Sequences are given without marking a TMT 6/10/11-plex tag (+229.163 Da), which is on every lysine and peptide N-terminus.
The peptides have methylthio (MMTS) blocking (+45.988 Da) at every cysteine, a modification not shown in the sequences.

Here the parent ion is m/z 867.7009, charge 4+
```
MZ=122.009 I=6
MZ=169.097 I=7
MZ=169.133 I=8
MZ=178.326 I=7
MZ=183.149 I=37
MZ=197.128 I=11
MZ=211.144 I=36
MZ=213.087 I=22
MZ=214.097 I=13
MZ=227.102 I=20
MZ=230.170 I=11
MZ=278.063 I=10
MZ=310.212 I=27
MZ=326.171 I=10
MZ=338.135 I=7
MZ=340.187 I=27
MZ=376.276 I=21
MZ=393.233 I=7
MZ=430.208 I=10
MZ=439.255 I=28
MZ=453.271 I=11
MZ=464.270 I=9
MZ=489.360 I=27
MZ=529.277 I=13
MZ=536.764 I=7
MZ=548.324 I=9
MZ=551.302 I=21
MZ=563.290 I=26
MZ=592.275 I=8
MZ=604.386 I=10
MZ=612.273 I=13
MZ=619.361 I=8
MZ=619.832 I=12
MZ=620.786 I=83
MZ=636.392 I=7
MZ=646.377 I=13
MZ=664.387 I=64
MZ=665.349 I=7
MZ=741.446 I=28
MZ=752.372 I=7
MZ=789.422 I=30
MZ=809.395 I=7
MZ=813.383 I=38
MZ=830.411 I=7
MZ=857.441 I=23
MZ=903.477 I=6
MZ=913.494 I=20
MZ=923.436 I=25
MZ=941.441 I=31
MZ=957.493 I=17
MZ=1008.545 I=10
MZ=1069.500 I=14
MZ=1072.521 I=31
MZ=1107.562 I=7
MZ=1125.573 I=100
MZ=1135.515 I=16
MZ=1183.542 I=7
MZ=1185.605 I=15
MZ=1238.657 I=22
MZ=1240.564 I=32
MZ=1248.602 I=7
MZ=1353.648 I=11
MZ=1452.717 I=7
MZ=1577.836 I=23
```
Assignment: YASICQQNGIVPIVEPEILPDGDHDLK, 99%
Mods: only the fixed ones | Mass error: -4.0 ppm | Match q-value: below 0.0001 | Neutral mass: 3466.774 Da | Stretches of unproven order: P12-I13, V14-E15, P16-I18, P20-D21, G22-D23
Explained peaks: y1 (376.276); y2 (489.360); y3 (604.386); y4 (741.446); y6 (913.494); y8 (1125.573); y8 2+ (563.290); y9 (1238.657); y9 2+ (619.832); y12 (1577.836); y12 2+ (789.422); y14 2+ (903.477); y16 2+ (1008.545); b1 (393.233); b2 (464.270); b3 (551.302); b4 (664.387); b5 (813.383); b6 (941.441); b7 (1069.500); b8 (1183.542); b9 (1240.564); b10 (1353.648); b11 (1452.717); y8-H2O (1107.562); b4-H2O (646.377); b6-H2O (923.436); a4 (636.392); internal VP-CO (169.133); internal PI-CO (183.149); internal VP (197.128); internal PI (211.144); internal PD (213.087); internal EP (227.102); internal CQ (278.063); internal IVP (310.212); internal VEP (326.171); internal PEI (340.187); internal PIVE (439.255); internal PEIL (453.271); internal PIVEPE (665.349); tag ion (230.170)

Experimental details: Material from Mus musculus was analysed. Experimental condition: strain: C57BL/6J; material: quadriceps muscle; extract: TiO2 phosphopeptide enrichment (acetyl-lysine flow-through); sex: female; mixed groups: young, aged, aged + Corylin, pooled reference. The protein sample was treated with trypsin for digestion. Source instrument: Orbitrap Fusion Lumos.